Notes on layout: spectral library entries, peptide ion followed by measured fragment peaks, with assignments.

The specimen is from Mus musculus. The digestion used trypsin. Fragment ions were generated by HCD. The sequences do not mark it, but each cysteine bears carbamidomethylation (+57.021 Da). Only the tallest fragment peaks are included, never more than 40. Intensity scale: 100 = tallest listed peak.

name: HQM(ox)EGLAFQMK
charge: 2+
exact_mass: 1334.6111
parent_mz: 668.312
peakList:
  101.071: 23  # imm. Q
  104.053: 13  # imm. M
  110.071: 100  # imm. H
  120.081: 42  # imm. F
  129.102: 49  # y(1)-H2O
  130.086: 21  # y(1)-NH3
  136.076: 21
  147.113: 38  # y(1)
  155.093: 28
  175.119: 16
  234.144: 9
  249.098: 19  # b(2)-NH3
  266.124: 39  # b(2)
  276.134: 10  # FQ internal
  278.153: 28  # y(2)
  359.028: 13
  389.185: 15  # y(3)-NH3
  395.147: 9  # b(3)-H2O
  406.212: 10  # y(3)
  437.250: 8
  438.254: 14
  439.256: 23
  553.278: 15  # y(4)
  590.778: 9  # y(10)-H2O^2+
  624.317: 12  # y(5)
  636.313: 29  # prec-CH4SO^2+
  651.298: 24
  712.307: 18  # b(6)
  719.346: 14  # b(7)-CH4SO
  783.345: 40  # b(7)
  794.422: 12  # y(7)
  866.417: 9  # b(8)-CH4SO
  923.464: 11  # y(8)
  930.413: 18  # b(8)
  994.476: 8  # b(9)-CH4SO
  1006.501: 28  # y(9)-CH4SO
  1058.470: 14  # b(9)
  1070.499: 12  # y(9)
  1117.536: 9
  1134.560: 9  # y(10)-CH4SO
Probability: 0.99